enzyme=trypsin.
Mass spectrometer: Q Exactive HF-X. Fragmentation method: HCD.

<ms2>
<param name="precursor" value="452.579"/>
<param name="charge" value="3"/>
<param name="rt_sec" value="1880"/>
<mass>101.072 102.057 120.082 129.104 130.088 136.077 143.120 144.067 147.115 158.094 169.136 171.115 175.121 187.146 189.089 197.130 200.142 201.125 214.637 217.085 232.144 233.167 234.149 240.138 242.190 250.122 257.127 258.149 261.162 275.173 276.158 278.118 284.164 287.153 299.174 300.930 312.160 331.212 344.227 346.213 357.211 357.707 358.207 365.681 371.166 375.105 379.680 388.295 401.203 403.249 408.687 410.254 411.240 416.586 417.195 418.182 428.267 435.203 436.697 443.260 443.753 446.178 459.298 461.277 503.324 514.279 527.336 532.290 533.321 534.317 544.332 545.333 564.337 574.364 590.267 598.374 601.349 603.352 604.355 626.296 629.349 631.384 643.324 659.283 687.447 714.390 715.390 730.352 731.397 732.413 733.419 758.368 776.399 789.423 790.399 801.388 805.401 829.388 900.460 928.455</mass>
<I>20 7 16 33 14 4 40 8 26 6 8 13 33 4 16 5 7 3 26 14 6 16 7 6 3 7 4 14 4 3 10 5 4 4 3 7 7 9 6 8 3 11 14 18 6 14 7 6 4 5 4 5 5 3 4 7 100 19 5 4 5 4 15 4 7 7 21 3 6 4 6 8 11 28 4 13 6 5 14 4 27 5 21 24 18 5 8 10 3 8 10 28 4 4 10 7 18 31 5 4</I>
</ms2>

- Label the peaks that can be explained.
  {"y1-NH3": 158.094, "y1": 175.121, "a2": 189.089, "y4++": 214.637, "b2": 217.085, "y2": 232.144, "y3": 331.212, "b7-NH3++": 371.166, "b7++": 379.680, "y4-H2O": 410.254, "y4-NH3": 411.240, "y4": 428.267, "y5": 527.336, "y6": 598.374, "b6": 659.283, "b8": 829.388, "a9": 900.460, "b9": 928.455}

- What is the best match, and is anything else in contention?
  {"TDRDGNVAVPVGR": 0.99}

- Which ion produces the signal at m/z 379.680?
  The signal at m/z 379.680 is annotated b7++: the first 7 residues (TDRDGNV), charge 2+.

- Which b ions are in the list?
  b2, b6, b7, b8 and b9.

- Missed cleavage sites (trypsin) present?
  1 left uncut: after R3.